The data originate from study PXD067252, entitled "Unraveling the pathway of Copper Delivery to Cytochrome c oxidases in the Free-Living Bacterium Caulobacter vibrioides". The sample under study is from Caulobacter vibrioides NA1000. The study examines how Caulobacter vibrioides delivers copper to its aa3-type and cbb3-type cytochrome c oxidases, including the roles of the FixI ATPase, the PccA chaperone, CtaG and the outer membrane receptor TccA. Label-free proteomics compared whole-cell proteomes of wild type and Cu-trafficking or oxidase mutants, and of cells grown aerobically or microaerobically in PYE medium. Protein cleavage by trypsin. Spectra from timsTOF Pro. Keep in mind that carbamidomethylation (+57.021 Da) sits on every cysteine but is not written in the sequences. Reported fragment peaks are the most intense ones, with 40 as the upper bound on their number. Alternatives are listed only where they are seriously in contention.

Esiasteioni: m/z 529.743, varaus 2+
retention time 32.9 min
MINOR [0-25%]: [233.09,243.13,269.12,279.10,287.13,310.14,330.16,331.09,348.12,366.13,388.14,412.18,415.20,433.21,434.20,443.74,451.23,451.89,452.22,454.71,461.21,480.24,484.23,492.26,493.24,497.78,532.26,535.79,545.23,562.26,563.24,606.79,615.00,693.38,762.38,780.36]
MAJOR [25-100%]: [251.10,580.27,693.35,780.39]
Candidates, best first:
1) DYSLEFER | 0.99
Modifications: none
Chemical formula: C47H67N11O17
Calculated monoisotopic mass: 1057.4716 Da
Bond coverage: 4 of 7
Protein match: Tas protein (CCNA_03777, A0A0H3CEA3)
Residues: 153-160
Protein's organism: Caulobacter vibrioides
Precursor neutral mass: 1057.471 Da
Labelled peaks: internal LE = 243.13, a2 = 251.10, b2 = 279.10, b3-H2O = 348.12, b3 = 366.13, y3-NH3 = 434.20, y3 = 451.23, b4-H2O = 461.21, y4-H2O = 562.26, y4-NH3 = 563.24, y4 = 580.27, y5 = 693.35, y6-H2O = 762.38, y6 = 780.39